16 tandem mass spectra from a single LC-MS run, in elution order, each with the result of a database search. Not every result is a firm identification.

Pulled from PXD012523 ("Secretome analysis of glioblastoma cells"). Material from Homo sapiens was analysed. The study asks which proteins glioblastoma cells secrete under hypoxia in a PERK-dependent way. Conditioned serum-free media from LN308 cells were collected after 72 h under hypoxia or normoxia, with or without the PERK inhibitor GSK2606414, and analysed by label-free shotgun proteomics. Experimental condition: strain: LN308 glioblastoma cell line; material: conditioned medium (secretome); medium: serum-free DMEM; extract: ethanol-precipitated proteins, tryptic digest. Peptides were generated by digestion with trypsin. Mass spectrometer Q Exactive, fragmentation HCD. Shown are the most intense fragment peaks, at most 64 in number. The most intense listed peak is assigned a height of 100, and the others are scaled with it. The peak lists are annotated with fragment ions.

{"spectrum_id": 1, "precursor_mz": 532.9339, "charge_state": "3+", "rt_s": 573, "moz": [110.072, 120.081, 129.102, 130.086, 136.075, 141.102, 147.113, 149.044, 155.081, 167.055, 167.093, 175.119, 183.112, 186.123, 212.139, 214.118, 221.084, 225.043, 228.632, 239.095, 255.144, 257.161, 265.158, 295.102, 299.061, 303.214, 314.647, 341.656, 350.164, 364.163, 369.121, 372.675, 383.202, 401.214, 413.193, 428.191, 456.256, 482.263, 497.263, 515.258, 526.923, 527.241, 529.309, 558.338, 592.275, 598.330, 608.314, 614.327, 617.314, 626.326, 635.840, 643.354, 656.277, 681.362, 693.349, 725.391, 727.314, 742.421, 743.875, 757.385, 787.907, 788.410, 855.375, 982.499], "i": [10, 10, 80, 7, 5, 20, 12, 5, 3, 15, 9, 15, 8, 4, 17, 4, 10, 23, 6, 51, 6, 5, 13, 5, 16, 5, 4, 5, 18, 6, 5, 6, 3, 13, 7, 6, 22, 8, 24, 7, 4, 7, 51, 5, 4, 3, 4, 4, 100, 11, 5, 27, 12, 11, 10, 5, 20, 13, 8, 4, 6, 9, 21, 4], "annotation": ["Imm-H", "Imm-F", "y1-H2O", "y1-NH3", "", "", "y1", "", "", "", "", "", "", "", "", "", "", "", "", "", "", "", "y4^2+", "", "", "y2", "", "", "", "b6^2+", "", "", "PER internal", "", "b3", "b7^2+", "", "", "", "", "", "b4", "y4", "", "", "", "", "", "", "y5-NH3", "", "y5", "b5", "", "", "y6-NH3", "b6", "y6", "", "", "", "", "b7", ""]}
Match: [Carbamidomethyl]-AFHNEAQVNPERK
Posterior probability: 50%
Alternatives: AFH[Carbamidomethyl]NEAQVNPERK (20%)

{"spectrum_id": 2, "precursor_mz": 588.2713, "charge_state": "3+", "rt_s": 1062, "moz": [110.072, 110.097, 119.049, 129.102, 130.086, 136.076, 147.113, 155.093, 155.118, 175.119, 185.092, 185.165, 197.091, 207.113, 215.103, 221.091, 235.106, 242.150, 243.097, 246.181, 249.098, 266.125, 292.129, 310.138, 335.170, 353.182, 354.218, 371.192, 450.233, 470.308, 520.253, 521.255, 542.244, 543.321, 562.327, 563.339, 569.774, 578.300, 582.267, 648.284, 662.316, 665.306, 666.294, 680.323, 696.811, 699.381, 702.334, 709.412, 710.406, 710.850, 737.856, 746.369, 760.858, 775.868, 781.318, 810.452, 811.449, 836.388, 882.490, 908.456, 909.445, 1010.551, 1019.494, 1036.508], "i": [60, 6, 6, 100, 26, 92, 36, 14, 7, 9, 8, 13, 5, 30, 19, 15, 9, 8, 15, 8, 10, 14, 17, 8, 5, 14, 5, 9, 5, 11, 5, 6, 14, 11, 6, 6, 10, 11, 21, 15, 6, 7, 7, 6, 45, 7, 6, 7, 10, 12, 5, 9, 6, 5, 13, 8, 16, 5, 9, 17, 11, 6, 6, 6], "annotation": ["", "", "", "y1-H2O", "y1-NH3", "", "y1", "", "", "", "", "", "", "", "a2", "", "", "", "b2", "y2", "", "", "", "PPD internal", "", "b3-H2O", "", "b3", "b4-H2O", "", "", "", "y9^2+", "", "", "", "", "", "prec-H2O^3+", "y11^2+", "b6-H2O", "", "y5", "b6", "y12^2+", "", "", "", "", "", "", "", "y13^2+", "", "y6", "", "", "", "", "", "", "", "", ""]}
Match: [Delta:H(2)C(2)]-ESKPPDSSKDEC[Carbamidomethyl]MVK
Posterior probability: 80%

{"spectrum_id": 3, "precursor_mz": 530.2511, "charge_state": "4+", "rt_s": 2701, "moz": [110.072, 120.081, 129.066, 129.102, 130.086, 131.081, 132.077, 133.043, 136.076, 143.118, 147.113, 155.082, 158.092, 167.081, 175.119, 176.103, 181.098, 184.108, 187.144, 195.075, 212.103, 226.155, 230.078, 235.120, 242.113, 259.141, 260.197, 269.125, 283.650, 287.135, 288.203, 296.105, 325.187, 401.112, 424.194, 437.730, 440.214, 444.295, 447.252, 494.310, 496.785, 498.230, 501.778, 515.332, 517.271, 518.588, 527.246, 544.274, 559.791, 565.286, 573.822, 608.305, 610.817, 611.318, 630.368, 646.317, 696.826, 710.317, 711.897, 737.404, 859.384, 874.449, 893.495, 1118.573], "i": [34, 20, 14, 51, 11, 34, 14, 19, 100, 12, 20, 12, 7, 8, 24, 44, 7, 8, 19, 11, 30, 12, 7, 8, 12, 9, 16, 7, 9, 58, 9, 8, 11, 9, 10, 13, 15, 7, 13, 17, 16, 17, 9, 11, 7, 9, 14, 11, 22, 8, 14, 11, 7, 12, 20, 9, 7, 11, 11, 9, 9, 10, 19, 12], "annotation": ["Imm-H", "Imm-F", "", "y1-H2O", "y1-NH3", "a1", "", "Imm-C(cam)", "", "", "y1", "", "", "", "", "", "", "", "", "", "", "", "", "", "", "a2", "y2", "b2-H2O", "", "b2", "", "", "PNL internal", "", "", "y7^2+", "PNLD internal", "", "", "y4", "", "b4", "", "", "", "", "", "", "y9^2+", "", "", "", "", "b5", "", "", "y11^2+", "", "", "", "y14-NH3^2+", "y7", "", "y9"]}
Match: [Carbamidomethyl]-TQPNLDNC[Carbamidomethyl]PFHDQPHLK
Posterior probability: 70%

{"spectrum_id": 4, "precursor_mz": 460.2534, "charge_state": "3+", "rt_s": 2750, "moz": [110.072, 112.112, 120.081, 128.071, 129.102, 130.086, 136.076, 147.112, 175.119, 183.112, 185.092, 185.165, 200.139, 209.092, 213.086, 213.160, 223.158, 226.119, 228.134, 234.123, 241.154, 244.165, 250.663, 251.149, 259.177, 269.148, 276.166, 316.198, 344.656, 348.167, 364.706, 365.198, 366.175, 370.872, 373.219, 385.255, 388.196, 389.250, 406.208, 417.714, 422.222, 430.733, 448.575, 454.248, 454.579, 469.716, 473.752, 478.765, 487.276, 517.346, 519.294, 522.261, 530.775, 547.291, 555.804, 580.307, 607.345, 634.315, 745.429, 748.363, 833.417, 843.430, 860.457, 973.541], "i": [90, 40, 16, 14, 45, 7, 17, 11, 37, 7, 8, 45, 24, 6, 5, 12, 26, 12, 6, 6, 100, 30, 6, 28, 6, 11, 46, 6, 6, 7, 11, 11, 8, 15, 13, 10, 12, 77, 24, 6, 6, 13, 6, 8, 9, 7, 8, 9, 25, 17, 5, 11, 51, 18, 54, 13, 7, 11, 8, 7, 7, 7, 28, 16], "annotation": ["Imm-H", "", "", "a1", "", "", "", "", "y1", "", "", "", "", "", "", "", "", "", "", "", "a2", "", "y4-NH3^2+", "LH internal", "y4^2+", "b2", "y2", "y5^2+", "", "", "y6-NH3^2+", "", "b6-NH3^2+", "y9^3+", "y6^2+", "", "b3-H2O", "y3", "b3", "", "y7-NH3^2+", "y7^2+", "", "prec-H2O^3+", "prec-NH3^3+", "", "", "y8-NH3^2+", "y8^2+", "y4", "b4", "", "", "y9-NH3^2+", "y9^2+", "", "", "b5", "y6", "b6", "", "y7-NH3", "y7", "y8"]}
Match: [Delta:H(2)C(2)]-ELHLDNNKLTR
Posterior probability: 80%

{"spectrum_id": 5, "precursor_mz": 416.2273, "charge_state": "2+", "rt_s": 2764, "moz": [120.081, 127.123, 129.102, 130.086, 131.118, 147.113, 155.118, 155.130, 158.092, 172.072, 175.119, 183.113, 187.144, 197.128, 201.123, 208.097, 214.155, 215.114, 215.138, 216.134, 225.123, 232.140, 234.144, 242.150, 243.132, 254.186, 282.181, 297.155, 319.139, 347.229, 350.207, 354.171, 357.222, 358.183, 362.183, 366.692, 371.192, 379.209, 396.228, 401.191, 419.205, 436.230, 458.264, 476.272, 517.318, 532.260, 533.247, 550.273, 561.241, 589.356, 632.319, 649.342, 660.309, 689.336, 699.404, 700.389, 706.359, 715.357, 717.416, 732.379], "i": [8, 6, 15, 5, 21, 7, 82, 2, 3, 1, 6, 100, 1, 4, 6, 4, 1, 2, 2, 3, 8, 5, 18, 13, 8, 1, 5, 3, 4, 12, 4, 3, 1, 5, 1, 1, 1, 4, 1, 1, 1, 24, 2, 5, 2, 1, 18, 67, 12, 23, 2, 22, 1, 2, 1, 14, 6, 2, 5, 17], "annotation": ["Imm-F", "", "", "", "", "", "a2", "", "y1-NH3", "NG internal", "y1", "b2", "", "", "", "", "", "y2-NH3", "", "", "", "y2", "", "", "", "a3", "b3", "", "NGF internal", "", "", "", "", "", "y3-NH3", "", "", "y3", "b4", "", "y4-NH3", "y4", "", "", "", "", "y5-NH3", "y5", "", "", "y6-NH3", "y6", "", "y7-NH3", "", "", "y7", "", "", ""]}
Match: [Delta:H(2)C(2)]-VGVNGFGR
Posterior probability: 85%

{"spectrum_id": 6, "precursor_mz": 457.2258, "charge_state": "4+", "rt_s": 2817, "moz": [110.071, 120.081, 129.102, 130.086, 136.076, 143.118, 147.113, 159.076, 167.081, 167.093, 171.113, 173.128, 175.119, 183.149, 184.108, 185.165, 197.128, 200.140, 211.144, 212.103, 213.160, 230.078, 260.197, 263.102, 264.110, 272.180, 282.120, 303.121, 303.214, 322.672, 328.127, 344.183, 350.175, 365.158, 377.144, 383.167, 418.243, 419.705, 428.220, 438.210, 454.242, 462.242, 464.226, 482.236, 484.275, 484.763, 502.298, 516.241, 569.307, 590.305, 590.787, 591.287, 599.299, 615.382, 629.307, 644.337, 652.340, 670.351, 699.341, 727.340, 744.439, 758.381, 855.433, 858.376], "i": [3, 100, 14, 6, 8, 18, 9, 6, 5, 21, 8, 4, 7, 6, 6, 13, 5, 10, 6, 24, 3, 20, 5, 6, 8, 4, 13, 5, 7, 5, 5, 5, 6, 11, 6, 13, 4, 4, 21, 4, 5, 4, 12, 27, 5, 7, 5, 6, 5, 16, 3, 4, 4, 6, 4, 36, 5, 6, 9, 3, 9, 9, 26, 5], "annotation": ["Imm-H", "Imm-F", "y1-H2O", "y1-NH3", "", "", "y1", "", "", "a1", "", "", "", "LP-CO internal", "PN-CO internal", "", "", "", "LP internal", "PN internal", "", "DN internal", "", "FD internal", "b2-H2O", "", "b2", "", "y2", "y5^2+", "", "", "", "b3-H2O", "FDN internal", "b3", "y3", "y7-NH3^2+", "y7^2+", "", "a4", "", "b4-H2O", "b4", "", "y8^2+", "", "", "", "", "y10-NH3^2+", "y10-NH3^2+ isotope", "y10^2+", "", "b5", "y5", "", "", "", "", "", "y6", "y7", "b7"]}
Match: [Carbamidomethyl]-HSTVFDNLPNPEDRK
Posterior probability: 40%
Alternatives: H[Carbamidomethyl]STVFDNLPNPEDRK (30%)

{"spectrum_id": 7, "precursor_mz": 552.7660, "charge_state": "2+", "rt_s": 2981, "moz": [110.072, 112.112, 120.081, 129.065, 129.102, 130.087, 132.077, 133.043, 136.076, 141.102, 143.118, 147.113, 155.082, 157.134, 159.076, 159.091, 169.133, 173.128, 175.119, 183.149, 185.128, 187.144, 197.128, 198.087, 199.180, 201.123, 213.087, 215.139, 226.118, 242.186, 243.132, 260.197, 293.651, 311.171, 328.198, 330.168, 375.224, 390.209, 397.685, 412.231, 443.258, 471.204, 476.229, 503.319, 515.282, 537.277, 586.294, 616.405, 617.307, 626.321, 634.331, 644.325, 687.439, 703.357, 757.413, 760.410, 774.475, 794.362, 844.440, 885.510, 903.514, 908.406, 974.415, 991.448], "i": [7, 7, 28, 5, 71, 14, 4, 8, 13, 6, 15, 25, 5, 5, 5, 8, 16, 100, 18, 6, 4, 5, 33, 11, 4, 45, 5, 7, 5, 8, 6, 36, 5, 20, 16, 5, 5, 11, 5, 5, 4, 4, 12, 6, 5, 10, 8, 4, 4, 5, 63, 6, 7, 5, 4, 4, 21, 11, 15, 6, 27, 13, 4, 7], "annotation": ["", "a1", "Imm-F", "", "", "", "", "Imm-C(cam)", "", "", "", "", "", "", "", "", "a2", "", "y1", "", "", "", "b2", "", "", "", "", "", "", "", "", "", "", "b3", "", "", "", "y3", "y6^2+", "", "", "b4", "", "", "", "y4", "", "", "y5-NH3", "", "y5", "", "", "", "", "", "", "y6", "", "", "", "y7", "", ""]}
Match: [Delta:H(2)C(2)]-IGNC[Carbamidomethyl]PFSQR
Posterior probability: 75%

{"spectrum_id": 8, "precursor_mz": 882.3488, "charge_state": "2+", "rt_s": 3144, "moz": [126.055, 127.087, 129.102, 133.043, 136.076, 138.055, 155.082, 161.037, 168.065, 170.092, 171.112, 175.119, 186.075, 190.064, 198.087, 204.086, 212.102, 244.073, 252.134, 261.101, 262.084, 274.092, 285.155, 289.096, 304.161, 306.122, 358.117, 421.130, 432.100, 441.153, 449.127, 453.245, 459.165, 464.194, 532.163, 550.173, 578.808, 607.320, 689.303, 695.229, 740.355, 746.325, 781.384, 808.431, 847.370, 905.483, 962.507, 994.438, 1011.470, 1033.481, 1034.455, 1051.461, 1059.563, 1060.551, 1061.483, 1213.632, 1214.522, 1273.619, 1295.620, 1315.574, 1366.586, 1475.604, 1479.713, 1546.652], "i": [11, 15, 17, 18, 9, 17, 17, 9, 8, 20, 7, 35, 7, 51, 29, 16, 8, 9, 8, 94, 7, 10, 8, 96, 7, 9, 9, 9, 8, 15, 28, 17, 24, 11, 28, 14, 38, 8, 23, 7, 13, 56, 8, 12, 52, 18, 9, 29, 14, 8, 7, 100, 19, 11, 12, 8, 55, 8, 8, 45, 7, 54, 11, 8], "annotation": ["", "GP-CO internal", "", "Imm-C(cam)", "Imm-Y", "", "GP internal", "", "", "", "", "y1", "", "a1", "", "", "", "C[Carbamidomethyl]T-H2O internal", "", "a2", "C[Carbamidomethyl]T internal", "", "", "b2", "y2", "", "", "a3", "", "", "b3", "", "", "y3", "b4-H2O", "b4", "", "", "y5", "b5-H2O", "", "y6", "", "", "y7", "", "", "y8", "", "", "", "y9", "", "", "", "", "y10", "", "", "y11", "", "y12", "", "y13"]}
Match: [Carbamidomethyl]-C[Carbamidomethyl]AC[Carbamidomethyl]TYGFTGPQC[Carbamidomethyl]ER
Posterior probability: 65%

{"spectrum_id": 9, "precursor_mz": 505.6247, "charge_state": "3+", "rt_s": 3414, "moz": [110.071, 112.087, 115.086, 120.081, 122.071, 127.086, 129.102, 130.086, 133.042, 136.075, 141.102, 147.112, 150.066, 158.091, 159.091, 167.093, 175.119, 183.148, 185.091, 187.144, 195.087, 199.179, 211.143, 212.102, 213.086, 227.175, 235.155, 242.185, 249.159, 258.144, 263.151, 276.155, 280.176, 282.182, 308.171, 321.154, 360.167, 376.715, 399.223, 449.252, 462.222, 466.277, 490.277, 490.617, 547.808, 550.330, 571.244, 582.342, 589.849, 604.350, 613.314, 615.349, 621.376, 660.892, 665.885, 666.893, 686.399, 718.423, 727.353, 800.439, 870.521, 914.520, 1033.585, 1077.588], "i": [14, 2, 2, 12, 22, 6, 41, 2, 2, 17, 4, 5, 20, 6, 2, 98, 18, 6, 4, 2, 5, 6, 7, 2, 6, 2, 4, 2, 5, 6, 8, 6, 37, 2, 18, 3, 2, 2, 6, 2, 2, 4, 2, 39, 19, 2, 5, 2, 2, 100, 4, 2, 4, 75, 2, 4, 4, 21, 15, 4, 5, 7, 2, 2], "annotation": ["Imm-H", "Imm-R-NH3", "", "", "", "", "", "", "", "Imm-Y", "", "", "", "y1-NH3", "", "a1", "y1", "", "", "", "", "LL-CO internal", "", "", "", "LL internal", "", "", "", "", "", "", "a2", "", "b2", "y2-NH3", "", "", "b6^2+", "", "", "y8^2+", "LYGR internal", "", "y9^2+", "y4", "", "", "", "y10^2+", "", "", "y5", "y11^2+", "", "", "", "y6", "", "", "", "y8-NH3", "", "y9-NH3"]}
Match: H[Carbamidomethyl]LLYGRPAVLYR
Posterior probability: 55%
Alternatives: [Carbamidomethyl]-HLLYGRPAVLYR (30%)

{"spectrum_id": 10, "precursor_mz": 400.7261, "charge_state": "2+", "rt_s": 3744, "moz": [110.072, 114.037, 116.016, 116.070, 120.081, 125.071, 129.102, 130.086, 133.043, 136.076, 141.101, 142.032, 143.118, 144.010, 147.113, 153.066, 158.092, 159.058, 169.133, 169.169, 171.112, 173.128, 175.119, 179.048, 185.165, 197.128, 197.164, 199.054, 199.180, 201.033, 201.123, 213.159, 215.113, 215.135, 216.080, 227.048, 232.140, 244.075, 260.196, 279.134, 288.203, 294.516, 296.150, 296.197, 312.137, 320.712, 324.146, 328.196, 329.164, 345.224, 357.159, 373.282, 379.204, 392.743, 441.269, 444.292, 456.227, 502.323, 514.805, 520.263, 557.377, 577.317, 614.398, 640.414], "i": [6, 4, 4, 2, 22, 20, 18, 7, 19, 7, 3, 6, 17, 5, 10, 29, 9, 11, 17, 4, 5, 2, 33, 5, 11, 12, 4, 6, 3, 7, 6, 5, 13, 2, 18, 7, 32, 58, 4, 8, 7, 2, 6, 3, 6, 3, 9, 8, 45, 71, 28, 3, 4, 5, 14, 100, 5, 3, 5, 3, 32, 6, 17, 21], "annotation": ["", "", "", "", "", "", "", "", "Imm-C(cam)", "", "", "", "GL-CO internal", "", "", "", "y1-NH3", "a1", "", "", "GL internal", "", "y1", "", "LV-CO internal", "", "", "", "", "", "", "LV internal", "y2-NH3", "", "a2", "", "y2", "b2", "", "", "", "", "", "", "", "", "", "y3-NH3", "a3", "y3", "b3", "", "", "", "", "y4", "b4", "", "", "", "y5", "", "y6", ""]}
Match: [Delta:H(2)C(2)]-C[Carbamidomethyl]GLVIGR
Posterior probability: 85%

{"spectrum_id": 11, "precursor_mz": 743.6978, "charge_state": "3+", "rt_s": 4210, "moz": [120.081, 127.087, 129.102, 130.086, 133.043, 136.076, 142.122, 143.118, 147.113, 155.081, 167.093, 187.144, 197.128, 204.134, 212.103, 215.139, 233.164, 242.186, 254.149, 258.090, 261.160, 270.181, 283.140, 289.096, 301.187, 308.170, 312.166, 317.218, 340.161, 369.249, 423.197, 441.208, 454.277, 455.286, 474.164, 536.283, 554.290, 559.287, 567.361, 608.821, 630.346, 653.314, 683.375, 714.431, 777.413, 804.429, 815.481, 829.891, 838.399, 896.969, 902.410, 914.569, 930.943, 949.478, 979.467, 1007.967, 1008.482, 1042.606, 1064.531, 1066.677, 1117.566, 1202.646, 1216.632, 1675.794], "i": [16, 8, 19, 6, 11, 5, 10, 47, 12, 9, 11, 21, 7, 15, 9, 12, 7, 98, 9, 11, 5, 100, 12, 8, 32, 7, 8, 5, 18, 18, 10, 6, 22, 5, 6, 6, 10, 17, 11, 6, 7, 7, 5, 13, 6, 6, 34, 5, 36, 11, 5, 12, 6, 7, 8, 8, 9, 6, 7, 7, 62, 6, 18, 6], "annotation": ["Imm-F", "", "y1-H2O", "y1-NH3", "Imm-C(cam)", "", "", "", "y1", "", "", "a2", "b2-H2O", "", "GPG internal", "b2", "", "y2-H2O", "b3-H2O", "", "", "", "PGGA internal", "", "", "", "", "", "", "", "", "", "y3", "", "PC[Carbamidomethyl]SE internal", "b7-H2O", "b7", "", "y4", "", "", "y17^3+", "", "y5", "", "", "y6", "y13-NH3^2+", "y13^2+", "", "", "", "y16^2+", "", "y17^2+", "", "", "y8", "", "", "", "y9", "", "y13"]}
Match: ITGPGGAPC[Carbamidomethyl]SEC[Carbamidomethyl]QVTFIH[Carbamidomethyl]LK
Posterior probability: 55%

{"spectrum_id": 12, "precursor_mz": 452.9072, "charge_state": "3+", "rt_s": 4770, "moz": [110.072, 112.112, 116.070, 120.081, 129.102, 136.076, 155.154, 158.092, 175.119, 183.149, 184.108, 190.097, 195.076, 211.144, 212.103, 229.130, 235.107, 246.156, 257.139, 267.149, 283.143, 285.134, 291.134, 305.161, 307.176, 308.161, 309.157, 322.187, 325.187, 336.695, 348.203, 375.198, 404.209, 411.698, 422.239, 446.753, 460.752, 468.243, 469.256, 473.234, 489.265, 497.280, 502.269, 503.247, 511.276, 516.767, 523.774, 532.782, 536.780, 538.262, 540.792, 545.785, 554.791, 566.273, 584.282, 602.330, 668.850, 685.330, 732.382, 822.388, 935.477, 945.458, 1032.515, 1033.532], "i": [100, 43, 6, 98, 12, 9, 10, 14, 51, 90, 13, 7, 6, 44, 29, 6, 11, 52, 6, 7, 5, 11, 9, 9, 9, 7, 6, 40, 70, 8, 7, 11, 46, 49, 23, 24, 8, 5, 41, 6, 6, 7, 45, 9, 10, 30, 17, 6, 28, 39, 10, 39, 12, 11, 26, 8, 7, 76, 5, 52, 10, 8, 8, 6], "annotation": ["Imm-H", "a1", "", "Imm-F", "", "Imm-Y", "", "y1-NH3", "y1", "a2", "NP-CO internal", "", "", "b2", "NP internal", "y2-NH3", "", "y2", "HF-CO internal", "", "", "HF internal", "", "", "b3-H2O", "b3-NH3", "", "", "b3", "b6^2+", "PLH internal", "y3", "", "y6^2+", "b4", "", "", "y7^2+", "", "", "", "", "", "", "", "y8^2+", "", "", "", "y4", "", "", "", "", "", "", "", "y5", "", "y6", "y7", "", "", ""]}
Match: [Delta:H(2)C(2)]-LANPLHFYEAR
Posterior probability: 90%

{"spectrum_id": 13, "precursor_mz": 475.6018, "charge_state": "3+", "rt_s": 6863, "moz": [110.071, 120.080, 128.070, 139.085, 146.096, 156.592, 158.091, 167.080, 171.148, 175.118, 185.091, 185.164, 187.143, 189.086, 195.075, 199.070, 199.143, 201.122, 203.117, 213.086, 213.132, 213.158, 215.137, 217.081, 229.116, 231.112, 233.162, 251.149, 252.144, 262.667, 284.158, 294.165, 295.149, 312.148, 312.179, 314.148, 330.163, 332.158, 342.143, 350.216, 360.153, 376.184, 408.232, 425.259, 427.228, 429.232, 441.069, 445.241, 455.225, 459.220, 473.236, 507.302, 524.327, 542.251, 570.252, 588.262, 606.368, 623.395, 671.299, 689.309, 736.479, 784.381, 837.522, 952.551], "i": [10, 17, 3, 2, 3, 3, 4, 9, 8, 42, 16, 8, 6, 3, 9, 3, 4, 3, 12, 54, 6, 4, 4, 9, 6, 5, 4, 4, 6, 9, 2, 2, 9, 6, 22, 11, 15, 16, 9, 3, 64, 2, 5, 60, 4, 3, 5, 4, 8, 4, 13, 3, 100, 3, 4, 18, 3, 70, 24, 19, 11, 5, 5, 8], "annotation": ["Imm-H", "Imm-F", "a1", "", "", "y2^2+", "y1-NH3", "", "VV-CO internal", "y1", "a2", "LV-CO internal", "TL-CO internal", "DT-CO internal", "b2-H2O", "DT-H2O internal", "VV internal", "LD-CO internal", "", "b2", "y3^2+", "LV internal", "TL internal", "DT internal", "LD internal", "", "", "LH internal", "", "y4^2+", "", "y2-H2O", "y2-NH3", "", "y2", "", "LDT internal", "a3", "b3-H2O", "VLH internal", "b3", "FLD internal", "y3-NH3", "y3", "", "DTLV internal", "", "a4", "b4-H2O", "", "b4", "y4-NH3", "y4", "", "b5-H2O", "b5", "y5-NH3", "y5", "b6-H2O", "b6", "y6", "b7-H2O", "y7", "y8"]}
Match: [Delta:H(2)C(2)]-EGFLDTLVVLHR
Posterior probability: 90%

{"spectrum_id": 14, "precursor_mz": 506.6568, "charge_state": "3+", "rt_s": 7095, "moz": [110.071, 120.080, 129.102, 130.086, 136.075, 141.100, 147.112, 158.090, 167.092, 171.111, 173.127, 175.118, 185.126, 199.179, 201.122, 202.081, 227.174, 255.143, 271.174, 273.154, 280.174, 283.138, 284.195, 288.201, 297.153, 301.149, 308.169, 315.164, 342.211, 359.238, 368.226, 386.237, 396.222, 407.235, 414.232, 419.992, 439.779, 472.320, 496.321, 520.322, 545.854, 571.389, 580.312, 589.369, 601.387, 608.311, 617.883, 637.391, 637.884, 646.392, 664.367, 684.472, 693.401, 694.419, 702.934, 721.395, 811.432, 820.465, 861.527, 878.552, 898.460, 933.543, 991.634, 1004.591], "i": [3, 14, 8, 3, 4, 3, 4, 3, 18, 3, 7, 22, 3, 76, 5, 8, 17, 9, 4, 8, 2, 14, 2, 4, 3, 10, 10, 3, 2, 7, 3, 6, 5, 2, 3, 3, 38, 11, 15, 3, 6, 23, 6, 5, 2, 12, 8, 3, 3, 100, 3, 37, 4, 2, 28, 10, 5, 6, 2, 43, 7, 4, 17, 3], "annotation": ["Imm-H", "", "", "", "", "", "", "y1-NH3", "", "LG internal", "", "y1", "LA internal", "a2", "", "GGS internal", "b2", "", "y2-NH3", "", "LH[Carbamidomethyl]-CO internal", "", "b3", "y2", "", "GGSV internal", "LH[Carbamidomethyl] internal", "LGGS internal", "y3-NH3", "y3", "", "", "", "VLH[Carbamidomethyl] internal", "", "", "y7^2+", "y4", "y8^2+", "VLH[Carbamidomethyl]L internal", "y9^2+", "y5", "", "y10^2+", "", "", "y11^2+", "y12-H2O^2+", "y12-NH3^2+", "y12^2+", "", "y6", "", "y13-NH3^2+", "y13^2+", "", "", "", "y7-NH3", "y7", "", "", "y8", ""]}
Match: ILGGSVLH[Carbamidomethyl]LVLALR
Posterior probability: 90%

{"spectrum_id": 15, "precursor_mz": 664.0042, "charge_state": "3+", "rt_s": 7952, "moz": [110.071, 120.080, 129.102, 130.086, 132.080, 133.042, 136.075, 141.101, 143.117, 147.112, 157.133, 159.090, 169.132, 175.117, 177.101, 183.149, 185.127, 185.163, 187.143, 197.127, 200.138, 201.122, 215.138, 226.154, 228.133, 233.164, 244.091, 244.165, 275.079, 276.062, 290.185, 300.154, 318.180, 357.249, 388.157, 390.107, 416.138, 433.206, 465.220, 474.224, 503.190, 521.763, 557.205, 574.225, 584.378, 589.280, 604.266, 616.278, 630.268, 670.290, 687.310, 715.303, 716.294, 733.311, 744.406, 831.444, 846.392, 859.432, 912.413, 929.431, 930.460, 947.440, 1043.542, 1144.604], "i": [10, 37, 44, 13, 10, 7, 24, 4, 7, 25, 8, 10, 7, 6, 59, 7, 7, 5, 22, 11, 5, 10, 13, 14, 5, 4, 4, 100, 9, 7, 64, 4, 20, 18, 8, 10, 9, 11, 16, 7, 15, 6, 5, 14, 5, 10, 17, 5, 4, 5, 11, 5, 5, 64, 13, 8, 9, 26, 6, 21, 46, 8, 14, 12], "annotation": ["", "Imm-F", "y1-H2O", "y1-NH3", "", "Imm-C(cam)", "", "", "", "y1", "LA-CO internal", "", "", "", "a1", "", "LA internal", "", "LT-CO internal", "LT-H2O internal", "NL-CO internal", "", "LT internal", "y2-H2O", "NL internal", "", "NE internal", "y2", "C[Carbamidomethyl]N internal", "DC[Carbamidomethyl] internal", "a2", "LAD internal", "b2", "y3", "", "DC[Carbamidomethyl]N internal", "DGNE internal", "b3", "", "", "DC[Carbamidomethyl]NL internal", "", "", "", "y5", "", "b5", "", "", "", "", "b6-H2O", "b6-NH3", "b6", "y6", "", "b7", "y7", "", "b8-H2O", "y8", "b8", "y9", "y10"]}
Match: [Carbamidomethyl]-FLDGNELTLADC[Carbamidomethyl]NLLPK
Posterior probability: 60%

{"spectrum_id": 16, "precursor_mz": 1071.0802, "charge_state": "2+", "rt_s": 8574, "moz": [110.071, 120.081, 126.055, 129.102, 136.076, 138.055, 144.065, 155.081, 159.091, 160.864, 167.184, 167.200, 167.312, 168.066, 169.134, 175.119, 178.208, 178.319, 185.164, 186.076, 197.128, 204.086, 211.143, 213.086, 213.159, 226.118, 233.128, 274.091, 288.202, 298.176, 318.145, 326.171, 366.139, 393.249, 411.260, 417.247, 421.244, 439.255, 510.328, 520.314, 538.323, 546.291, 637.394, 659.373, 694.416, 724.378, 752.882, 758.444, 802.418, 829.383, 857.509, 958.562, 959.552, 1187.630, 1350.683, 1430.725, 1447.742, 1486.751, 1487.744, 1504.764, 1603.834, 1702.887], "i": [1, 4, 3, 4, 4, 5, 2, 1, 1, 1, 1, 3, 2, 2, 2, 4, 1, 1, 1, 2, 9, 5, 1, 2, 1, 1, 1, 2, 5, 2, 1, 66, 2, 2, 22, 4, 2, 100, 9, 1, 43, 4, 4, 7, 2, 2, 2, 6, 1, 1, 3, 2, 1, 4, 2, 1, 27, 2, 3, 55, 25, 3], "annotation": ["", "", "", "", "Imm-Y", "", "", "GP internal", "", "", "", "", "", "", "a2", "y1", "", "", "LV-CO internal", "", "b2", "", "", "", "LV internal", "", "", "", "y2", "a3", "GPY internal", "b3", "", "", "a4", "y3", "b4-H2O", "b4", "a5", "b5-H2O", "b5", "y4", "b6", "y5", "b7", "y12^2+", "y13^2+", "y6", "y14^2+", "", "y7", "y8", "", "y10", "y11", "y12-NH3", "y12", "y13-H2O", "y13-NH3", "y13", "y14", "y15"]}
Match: [Delta:H(2)C(2)]-LGELVVGPYDNTVVLEELR
Posterior probability: 85%